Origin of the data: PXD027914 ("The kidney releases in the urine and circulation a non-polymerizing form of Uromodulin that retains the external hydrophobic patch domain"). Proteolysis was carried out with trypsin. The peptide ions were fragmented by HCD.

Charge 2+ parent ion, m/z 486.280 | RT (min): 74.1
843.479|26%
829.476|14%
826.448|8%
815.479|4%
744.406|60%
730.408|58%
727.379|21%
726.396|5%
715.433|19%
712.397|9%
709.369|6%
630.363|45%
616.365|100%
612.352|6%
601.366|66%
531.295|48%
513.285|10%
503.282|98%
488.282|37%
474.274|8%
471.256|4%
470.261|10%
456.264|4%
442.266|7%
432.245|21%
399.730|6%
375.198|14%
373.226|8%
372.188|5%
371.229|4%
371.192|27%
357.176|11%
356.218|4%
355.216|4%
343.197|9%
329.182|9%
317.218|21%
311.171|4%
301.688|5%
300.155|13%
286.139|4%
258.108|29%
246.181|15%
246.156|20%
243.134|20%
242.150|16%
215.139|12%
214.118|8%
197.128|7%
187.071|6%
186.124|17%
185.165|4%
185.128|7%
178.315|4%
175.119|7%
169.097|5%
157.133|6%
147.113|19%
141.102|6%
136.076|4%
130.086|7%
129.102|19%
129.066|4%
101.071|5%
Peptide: GALELLEAR
Certainty: 0.75
Other possibilities: GALELIEAR 0.25
I/L variants: identical fragment masses.
Assigned peaks (best match): a2+ = 101.07, b2+ = 129.07, y1+ = 175.12, b3+ = 242.15, y2+ = 246.16, a4+ = 343.20, internal-LEL = 356.22, b4+ = 371.19, y3+ = 375.20, y4-NH3+ = 471.26, y4+ = 488.28, y5+ = 601.37, y6-H2O+ = 712.40, b7+ = 726.40, y6+ = 730.41
Probable second peptide in the scan: KMLTGVNVLADAVK (3+, m/z 486.95): y1+ = 147.11, y2+ = 246.18, y3+ = 317.22, b3+ = 373.23, y4+ = 432.25, b4+ = 474.27, y5+ = 503.28, b5+ = 531.30, y6+ = 616.37, b6+ = 630.36, y7+ = 715.43, b7+ = 744.41, y8+ = 829.48, b8+ = 843.48